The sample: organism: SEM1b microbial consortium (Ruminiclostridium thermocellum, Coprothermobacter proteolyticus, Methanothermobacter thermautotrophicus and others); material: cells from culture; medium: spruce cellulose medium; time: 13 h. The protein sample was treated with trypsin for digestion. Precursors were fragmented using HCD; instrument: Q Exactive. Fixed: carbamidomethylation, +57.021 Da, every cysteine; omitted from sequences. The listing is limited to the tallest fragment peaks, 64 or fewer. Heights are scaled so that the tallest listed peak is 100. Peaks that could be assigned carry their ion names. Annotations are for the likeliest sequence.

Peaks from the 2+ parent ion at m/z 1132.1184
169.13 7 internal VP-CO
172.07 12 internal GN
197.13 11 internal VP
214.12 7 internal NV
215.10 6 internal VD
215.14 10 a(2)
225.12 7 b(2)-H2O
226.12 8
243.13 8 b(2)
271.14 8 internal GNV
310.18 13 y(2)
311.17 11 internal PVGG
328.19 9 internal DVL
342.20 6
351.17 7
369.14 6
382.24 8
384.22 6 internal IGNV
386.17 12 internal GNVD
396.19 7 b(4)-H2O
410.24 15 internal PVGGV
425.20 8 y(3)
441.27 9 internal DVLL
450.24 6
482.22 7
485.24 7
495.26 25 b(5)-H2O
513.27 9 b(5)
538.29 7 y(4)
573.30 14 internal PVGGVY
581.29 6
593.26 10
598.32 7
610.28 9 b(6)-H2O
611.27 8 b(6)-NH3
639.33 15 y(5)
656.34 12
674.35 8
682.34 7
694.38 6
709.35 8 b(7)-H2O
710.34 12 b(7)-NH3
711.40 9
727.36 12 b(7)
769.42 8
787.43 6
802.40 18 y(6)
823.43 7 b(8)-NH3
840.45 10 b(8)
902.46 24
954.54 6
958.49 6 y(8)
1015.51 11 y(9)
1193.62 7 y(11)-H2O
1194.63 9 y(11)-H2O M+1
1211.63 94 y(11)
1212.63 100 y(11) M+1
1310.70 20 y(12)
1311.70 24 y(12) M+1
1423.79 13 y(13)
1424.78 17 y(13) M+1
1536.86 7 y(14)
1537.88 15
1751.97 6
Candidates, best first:
1. EIGNVDVLLVPVGGVYTIDYK, 0.99
Chemical formula: C105H167N23O32; Mass error: +3.3 ppm; Share of listed intensity explained: 77%; Cleavages seen: 13 of 20; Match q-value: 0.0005; Taxon: Acetivibrio thermocellus